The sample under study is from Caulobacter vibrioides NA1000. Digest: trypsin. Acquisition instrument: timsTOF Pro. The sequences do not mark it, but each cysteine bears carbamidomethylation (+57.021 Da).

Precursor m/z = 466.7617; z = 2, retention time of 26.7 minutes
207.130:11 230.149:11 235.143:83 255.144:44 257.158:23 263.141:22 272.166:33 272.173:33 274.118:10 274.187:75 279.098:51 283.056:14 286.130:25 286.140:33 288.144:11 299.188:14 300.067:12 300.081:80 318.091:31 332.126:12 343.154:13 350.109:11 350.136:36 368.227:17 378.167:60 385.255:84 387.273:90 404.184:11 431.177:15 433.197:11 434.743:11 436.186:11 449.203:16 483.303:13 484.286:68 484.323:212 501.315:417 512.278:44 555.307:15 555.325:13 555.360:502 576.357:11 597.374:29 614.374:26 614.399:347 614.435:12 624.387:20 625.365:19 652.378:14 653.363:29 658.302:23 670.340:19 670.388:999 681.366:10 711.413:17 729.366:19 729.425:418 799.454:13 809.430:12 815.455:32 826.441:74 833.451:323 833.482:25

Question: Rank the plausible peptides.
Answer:
1) VYDAVIPR 0.99

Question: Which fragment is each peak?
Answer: 670.39 is y6, 555.36 is y5, 833.45 is y7, 484.32 is y4, 385.26 is y3, 235.14 is a2, 378.17 is b3, 279.10 is int(YD), 255.14 is y2-17, 350.14 is int(YDA), 272.17 is y2, 286.14 is int(DAV), 653.36 is y6-17, 263.14 is b2, 368.23 is y3-17, 449.20 is b4, 652.38 is y6-18

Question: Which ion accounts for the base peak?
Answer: The ion y6 gives the peak at m/z 670.388; it corresponds to the last 6 residues (DAVIPR), charge 1+.

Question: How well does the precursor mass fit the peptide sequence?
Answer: The calculated value is m/z 466.7636, and the resulting error is -4.1 ppm.

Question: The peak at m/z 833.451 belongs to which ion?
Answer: The ion at m/z 833.451 is y7, corresponding to the last 7 residues (YDAVIPR), charge 1+.

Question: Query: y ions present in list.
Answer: y2, y3, y4, y5, y6 and y7.